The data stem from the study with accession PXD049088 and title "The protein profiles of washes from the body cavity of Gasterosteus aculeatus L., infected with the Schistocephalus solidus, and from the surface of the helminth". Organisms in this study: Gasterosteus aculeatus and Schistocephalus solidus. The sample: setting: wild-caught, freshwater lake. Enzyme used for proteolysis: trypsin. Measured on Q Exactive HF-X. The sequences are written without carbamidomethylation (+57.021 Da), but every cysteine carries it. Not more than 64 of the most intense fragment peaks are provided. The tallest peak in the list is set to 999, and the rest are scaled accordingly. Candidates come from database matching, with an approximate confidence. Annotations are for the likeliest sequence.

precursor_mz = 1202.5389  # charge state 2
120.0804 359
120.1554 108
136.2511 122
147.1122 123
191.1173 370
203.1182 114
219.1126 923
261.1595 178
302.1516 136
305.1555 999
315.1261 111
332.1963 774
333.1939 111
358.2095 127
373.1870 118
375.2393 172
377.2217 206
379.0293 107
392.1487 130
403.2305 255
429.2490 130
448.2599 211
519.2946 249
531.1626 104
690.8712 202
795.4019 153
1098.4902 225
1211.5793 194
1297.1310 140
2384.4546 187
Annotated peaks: 120.0804: imm(F); 147.1122: y(1); 191.1173: a(2); 219.1126: b(2); 261.1595: internal-FL; 302.1516: internal-GMI; 332.1963: b(3); 373.1870: internal-AAMV; 375.2393: a(4); 377.2217: y(3); 403.2305: b(4); 448.2599: y(4); 519.2946: y(5); 795.4019: y(7); 1098.4902: y(10); 1211.5793: y(11)
Candidate peptides:
1) AFLAAGDADGDGMIGMDEFAAMVK picked at isotope +1, probability 90%
Chemical formula: C103H159N25O35S3
Explained intensity: 63%
Cleavages seen: 10 of 23
Protein: Parvalbumin (G3P4E3)
Precursor neutral mass: 2403.063 Da (M+1 peak)
Residues the ladder does not order: A1-F2, A5-M13, G15-D17, E18-F19, M22-V23